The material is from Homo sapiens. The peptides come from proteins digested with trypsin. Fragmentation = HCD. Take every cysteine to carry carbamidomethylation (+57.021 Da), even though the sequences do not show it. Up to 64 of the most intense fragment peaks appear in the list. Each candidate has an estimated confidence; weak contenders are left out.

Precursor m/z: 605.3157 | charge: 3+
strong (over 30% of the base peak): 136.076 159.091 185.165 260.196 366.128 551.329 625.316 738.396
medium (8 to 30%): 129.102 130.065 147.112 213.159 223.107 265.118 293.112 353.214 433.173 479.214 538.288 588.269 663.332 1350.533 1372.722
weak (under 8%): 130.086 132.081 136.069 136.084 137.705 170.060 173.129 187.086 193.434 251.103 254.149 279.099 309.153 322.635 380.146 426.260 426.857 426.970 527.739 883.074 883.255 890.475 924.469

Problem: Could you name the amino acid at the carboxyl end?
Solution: Lysine, i.e. K.

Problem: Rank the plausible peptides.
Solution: LVYESAINWISYDLK (confident, 99%)

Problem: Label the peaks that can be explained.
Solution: [(625.316, "y5"), (159.091, "Imm-W"), (185.165, "a2"), (260.196, "y2"), (366.128, "SYD internal"), (136.076, "Imm-Y"), (738.396, "y6"), (213.159, "b2"), (223.107, "SY-CO internal"), (147.112, "y1"), (129.102, "y1-H2O"), (479.214, "VYES internal"), (293.112, "YE internal"), (538.288, "y4"), (265.118, "YE-CO internal"), (663.332, "b6"), (279.099, "YD internal"), (924.469, "y7"), (130.086, "y1-NH3"), (380.146, "YES internal"), (251.103, "SY internal")]